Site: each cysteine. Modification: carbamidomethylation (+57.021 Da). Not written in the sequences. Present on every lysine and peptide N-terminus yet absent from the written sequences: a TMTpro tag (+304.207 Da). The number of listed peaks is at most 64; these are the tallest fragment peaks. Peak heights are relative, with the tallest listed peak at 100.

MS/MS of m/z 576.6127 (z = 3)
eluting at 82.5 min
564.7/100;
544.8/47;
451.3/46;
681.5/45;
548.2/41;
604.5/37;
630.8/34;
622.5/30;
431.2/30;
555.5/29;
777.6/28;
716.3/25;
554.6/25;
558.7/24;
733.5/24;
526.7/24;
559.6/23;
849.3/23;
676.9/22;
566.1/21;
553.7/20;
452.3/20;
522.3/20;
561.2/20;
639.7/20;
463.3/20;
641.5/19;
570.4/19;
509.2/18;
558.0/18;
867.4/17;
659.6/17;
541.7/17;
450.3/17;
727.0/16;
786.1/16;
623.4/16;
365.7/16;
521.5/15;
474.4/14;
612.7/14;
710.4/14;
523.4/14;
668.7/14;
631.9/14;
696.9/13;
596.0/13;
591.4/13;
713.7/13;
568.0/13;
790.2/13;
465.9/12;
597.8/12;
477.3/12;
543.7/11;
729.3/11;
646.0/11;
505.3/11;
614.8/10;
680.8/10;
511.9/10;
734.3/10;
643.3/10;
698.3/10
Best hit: M(+15.99)MFMSSATAFQR
Confidence in the match: 0.65
Runners-up: MM(+15.99)FMSSATAFQR 0.15; MMFM(+15.99)SSATAFQR 0.10
The fragments leave the site open.
Protein: Microsomal glutathione S-transferase 1 (Mgst1, Q91VS7) | Protein positions: 27-38
Peaks accounted for (first sequence): [(544.8, "b7-18^2"), (604.5, "b8^2"), (630.8, "b9-18^2"), (622.5, "y5"), (777.6, "b11^2"), (867.4, "y8"), (450.3, "y3"), (623.4, "y5 M+1"), (521.5, "y4")]

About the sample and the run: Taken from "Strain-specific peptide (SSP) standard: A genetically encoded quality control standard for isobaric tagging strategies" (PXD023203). Species of origin: Mus musculus. Mouse liver proteins digested with trypsin, peptides labelled with TMTpro 16-plex, pooled 1:1 across channels, C18 SPE; Orbitrap Eclipse LC-MS with hrMS2, SPS-MS3 or RTS-MS3 acquisition, with or without FAIMS. Sample details: material: liver; mixed channels: liver from 8 mouse strains (129S1/SvImJ, A/J, C57BL/6J, CAST/EiJ, NOD/ShiLtJ, NZO/HlLtJ, PWK/PhJ, WSB/EiJ). The digesting enzyme was trypsin. The fragmentation method was CID, and the measurements were made on Orbitrap Eclipse. Fragment masses are of low resolution, good to about 0.5 m/z.